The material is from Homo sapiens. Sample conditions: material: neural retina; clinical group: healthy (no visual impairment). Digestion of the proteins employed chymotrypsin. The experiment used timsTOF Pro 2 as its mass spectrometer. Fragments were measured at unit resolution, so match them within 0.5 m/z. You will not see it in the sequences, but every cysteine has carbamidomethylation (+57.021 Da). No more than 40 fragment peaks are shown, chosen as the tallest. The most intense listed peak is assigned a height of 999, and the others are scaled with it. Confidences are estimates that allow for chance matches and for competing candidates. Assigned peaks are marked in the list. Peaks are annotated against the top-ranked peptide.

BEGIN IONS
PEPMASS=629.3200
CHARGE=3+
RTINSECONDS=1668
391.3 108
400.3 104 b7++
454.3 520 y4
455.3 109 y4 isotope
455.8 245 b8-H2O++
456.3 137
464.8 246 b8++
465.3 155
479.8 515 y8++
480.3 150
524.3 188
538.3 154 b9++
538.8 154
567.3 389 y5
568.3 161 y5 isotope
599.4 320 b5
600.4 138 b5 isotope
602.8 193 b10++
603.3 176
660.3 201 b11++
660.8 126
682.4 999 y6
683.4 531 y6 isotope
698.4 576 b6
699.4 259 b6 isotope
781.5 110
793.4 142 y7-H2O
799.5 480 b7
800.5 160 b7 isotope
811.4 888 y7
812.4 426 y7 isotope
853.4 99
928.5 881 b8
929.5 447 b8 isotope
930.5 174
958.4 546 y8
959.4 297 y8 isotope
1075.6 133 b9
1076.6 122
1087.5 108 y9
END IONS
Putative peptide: LTRVEVTEFEDIKSGY (99%)
PTMs: none | Formula: C84H132N20O29 | Theoretical neutral mass: 1884.9469 Da | Precursor mass error: -4.6 ppm | Bonds covered: 8 of 15 | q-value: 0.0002 | Protein: Protein SET (SET, Q01105) | Organism: Homo sapiens